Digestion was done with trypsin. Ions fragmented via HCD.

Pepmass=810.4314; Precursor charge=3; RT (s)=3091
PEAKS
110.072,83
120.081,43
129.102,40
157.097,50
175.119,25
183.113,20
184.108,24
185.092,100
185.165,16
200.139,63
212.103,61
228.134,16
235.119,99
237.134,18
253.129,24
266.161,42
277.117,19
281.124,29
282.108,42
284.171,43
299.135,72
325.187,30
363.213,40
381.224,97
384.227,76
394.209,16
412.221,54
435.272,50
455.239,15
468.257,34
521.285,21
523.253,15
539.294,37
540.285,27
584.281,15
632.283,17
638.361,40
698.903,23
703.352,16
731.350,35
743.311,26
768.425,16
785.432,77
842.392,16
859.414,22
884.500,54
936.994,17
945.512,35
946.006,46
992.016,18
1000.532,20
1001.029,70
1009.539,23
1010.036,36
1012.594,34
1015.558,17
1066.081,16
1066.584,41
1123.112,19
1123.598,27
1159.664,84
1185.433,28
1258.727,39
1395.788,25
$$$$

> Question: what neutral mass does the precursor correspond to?
2428.272 Da, from (m/z − 1.00728) × 3.

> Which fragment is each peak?
284.171 y2
381.224 y3
468.257 y4
539.294 y5
638.361 y6
785.432 y7
884.500 y8
1012.594 y9
1159.664 y10
1258.727 y11
1395.788 y12
945.512 y16++
1009.539 y17++
1066.081 y18++
1123.112 y19++
185.092 b2
299.135 b3
412.221 b4
946.006 b16++
129.102 y1-H2O
266.161 y2-H2O
363.213 y3-H2O
521.285 y5-H2O
1000.532 y17-H2O++
1001.029 y17-NH3++
281.124 b3-H2O
282.108 b3-NH3
394.209 b4-H2O
523.253 b5-NH3
936.994 b16-H2O++
157.097 a2
384.227 a4
184.108 internal-PN-CO
200.139 internal-NI-CO
212.103 internal-PN
228.134 internal-NI
235.119 internal-PH
237.134 internal-HV
277.117 internal-FE
325.187 internal-PNI
455.239 internal-AFHV
110.072 H immonium
120.081 F immonium
1010.036 y17++ isotope

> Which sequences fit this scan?
SPNIQFEAFHVFKVFVASPHK, secure, 99%